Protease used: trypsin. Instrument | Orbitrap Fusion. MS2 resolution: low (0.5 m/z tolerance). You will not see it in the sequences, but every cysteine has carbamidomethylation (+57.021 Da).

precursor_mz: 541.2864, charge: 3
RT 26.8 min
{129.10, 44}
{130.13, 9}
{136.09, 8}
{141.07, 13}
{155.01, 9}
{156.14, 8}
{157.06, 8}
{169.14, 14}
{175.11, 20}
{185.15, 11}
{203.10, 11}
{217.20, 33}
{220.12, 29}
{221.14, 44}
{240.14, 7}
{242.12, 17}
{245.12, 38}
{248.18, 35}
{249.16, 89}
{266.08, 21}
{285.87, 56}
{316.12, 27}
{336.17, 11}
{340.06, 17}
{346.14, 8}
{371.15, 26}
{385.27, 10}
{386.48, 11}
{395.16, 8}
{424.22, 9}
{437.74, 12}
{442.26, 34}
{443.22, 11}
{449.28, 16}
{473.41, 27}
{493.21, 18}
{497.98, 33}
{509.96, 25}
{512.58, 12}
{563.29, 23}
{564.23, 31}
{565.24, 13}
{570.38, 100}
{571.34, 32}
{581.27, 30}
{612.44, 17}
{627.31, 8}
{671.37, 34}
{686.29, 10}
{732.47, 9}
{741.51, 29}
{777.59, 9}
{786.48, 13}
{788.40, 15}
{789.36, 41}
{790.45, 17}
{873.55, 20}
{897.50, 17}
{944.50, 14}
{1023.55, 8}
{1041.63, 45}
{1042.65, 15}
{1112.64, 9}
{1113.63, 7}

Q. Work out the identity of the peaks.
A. 473.41: y4; 570.38: y5; 285.87: y5 2+; 671.37: y6; 336.17: y6 2+; 786.48: y7; 873.55: y8; 437.74: y8 2+; 944.50: y9; 1041.63: y10; 1112.64: y11; 266.08: b2; 581.27: b5; 129.10: y1-H2O; 248.18: b2-H2O; 346.14: b3-NH3; 563.29: b5-H2O; 564.23: b5-NH3; 565.24: b5-NH3 iso1; 571.34: y5 iso1; 1042.65: y10 iso1; 1113.63: y11 iso1

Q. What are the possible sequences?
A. QHPFAPASDTPGLRK
Certainty: 0.99
Close rivals: none in contention

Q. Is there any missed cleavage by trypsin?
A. 1 altogether: after R14.